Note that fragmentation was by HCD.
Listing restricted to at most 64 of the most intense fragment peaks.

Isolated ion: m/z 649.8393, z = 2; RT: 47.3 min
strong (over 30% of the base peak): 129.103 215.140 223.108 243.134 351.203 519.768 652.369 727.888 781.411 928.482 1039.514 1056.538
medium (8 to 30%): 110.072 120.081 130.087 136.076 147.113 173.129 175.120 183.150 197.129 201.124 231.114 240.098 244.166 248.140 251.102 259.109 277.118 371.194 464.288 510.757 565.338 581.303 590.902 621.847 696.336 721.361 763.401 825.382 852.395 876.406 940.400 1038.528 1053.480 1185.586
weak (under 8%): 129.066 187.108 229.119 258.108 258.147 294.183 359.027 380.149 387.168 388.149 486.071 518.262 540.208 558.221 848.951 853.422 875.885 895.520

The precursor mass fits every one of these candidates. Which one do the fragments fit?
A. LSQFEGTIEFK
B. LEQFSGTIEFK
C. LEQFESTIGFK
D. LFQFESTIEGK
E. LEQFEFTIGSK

Final answer: C, LEQFESTIGFK. b and y ions with a match: 4 for A, 9 for B, 13 for C, 5 for D and 9 for E.

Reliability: very strong
Assignments: y1 147.113; y2 294.183; y3 351.203; y4 464.288; y5 565.338; y6 652.369; y7 781.411; y8 928.482; y9 1056.538; y10 1185.586; b2 243.134; b3 371.194; b4 518.262; y1-H2O 129.103; y1-NH3 130.087; y7-H2O 763.401; y9-H2O 1038.528; y9-NH3 1039.514; y9-H2O++ 519.768; a2 215.140; int(EQ-H2O) 240.098; int(EQ) 258.108; int(FE-H2O) 259.109; int(FE) 277.118; imm. F 120.081